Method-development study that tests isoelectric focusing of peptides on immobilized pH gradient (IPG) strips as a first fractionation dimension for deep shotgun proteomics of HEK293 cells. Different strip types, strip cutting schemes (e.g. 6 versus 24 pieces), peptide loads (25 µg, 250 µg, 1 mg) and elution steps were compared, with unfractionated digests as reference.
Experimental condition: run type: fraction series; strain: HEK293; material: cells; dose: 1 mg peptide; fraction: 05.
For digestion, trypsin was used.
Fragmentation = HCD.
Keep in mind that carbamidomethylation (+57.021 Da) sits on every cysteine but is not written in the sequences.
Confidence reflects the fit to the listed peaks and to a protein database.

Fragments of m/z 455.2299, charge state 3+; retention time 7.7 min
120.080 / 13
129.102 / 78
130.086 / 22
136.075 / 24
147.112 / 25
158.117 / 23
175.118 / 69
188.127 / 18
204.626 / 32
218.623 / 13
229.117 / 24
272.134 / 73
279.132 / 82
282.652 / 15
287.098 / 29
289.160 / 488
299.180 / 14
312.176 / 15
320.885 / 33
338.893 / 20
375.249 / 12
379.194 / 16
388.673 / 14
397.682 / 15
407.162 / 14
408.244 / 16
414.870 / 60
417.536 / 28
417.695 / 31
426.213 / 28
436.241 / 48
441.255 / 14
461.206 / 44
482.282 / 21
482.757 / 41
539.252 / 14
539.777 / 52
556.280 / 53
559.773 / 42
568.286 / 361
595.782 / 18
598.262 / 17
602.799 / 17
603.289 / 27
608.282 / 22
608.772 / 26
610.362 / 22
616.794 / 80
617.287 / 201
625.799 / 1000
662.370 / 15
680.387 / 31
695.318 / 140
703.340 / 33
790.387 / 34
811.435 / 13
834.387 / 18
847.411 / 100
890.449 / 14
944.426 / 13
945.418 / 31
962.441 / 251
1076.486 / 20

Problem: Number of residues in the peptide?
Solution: 12 amino acid residues.

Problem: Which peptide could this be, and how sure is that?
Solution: LN[Deamidated]GNLRPHGDNR, very strong, 99%

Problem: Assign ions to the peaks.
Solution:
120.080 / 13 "n/a"
129.102 / 78 "n/a"
130.086 / 22 "n/a"
136.075 / 24 "n/a"
147.112 / 25 "n/a"
158.117 / 23 "n/a"
175.118 / 69 "y1"
188.127 / 18 "n/a"
204.626 / 32 "n/a"
218.623 / 13 "n/a"
229.117 / 24 "b2"
272.134 / 73 "y2-NH3"
279.132 / 82 "n/a"
282.652 / 15 "n/a"
287.098 / 29 "internal N[Deamidated]GN"
289.160 / 488 "y2"
299.180 / 14 "n/a"
312.176 / 15 "n/a"
320.885 / 33 "n/a"
338.893 / 20 "n/a"
375.249 / 12 "n/a"
379.194 / 16 "y10+++"
388.673 / 14 "n/a"
397.682 / 15 "n/a"
407.162 / 14 "internal PHGD"
408.244 / 16 "n/a"
414.870 / 60 "n/a"
417.536 / 28 "y11+++"
417.695 / 31 "n/a"
426.213 / 28 "y7++"
436.241 / 48 "n/a"
441.255 / 14 "internal GNLR"
461.206 / 44 "y4"
482.282 / 21 "n/a"
482.757 / 41 "y8++"
539.252 / 14 "n/a"
539.777 / 52 "y9++"
556.280 / 53 "n/a"
559.773 / 42 "y10-NH3++"
568.286 / 361 "y10++"
595.782 / 18 "n/a"
598.262 / 17 "y5"
602.799 / 17 "n/a"
603.289 / 27 "n/a"
608.282 / 22 "n/a"
608.772 / 26 "n/a"
610.362 / 22 "n/a"
616.794 / 80 "y11-H2O++"
617.287 / 201 "y11-NH3++"
625.799 / 1000 "y11++"
662.370 / 15 "n/a"
680.387 / 31 "n/a"
695.318 / 140 "y6"
703.340 / 33 "n/a"
790.387 / 34 "n/a"
811.435 / 13 "n/a"
834.387 / 18 "y7-NH3"
847.411 / 100 "n/a"
890.449 / 14 "n/a"
944.426 / 13 "n/a"
945.418 / 31 "n/a"
962.441 / 251 "n/a"
1076.486 / 20 "n/a"